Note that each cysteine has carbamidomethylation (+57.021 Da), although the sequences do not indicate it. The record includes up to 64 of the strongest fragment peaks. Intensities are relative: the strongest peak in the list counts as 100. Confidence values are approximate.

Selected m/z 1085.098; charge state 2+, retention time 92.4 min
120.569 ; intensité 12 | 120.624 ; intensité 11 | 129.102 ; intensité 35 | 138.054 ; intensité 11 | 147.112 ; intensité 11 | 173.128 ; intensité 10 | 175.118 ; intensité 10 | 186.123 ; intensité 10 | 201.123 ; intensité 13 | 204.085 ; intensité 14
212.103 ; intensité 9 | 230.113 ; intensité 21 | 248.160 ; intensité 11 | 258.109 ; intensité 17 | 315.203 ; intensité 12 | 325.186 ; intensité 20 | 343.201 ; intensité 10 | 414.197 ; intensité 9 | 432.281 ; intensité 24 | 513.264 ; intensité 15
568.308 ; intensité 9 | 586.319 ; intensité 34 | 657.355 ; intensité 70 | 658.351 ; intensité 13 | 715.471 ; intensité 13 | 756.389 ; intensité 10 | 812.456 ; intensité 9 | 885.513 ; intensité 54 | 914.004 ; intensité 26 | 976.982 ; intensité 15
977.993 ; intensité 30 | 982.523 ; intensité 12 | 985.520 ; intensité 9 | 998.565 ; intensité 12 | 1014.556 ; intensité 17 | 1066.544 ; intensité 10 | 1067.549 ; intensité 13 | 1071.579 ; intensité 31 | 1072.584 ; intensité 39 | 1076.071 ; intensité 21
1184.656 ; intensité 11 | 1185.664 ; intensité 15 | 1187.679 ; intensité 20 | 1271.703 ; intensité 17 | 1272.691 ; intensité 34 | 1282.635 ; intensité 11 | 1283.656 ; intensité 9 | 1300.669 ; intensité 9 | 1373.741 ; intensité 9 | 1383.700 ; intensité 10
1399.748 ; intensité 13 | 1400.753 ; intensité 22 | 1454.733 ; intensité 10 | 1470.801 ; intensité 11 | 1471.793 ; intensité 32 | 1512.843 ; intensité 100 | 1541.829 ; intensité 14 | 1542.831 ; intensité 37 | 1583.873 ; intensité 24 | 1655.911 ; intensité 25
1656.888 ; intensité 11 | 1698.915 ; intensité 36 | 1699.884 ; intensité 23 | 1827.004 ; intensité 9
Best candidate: AASIKDAPEVNMNLGLIALTK
Confidence in the match: confident, 99%
Close rivals: none
Formula: C95H165N25O30S
Intensity explained: 42%
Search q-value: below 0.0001
Measured neutral mass: 2168.181 Da
Stretches of unproven order: A1-S3, P8-V10, N11-L14, G15-I17, A18-L19
Peaks accounted for:
129.102: y1-18
147.112: y1
212.103: b3-18
230.113: b3
248.160: y2
315.203: a4
325.186: b4-18
343.201: b4
432.281: y4
568.308: b6-18
586.319: b6
657.355: b7
715.471: y7
914.004: y17^2
982.523: b10
1187.679: y11
1454.733: b14
1512.843: y14
1583.873: y15
1698.915: y16
1827.004: y17

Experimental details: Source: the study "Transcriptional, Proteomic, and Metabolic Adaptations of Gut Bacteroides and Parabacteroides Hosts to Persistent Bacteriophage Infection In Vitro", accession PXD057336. enzyme=trypsin. How were the spectra acquired? On Orbitrap Exploris 480, using HCD.